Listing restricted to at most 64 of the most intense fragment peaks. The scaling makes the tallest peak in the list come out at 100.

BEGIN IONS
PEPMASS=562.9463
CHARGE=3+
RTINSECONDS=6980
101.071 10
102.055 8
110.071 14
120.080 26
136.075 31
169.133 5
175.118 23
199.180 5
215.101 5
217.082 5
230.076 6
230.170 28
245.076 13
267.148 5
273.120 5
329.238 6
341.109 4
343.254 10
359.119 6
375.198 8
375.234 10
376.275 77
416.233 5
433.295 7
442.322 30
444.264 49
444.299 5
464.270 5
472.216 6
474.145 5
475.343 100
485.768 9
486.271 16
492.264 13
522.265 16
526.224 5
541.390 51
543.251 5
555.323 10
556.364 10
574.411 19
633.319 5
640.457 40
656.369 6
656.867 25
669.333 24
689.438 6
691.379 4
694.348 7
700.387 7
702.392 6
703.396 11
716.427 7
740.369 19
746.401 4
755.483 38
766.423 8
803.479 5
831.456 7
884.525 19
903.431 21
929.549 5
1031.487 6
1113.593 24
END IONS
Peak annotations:
- 101.071: imm(Q)
- 102.055: imm(E)
- 120.080: imm(F)
- 136.075: imm(Y)
- 175.118: y1
- 273.120: b3
- 375.198: y3
- 472.216: b5
- 522.265: y4
- 526.224: b6-NH3
- 543.251: b6
- 669.333: y5
- 740.369: y6
- 903.431: y7
- 1031.487: y8
Putative peptide: SGQAQALQYAFFAER
Confidence: 0.99
Next best: none found
Modifications: none
Chemical formula: C76H111N21O23
Error: +0.5 ppm
Cleavages seen: 10 of 14
From protein: Peroxisomal bifunctional enzyme (EHHADH, A0ABI8A615)
Position in protein: 345-359
Observed mass: 1685.817 Da
Order taken from the database: S1-Q3, A4-Q5, A13-E14

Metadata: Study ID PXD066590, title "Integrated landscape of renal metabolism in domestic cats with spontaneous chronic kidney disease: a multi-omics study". Sample organism: Felis catus. Conditions of this sample: material: kidney cortex. Proteins were subjected to digestion with trypsin. What were the spectra measured on? Orbitrap Fusion Lumos.